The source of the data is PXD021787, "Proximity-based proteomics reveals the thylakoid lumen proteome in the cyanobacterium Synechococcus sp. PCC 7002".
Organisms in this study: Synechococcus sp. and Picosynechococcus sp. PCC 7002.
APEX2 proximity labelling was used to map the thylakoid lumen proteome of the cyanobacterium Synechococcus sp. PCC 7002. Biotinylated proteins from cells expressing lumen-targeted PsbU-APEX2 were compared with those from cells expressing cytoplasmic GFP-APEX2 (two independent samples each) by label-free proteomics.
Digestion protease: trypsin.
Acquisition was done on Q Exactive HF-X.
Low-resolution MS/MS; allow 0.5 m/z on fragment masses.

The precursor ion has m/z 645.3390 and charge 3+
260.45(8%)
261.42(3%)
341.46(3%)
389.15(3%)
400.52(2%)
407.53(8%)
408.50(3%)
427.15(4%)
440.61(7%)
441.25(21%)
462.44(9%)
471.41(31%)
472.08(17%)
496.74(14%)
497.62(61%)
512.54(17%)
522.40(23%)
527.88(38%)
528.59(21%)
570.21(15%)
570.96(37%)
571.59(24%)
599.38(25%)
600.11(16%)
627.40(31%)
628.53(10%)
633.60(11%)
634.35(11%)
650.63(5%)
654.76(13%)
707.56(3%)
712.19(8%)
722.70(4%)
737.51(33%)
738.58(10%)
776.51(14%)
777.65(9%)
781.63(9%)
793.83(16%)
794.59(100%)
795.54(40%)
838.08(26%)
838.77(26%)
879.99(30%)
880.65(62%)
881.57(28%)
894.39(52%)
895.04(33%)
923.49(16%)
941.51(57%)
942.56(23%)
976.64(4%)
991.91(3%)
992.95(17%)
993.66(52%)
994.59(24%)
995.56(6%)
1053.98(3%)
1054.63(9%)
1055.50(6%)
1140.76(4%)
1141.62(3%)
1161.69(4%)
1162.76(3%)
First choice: VQGNIDPGVLFGSQDFIK - near certain
Modified residues: none
Formula: C88H136N22O27
Calculated mass: 1932.9945 Da
Mass error: +0.3 ppm
Share of listed intensity explained: 70%
Bonds covered: 10 of 17
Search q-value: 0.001
Fragment assignments: 471.41 (y8^2), 497.62 (b10^2), 522.40 (y4), 527.88 (y9^2), 570.96 (b11^2), 599.38 (b12^2 or a6), 627.40 (b6), 628.53 (b6 isotope), 654.76 (y12^2), 712.19 (y13^2), 737.51 (y6), 738.58 (y6 isotope), 776.51 (y7-H2O), 777.65 (y7-H2O isotope), 781.63 (b8), 794.59 (y7), 795.54 (y7 isotope), 838.08 (b16^2), 880.65 (b9), 881.57 (b9 isotope), 894.39 (b17^2), 923.49 (y8-H2O), 941.51 (y8), 942.56 (y8 isotope), 976.64 (b10-NH3), 993.66 (b10), 994.59 (b10 isotope), 1054.63 (y9), 1055.50 (y9 isotope), 1140.76 (b11), 1141.62 (b11 isotope)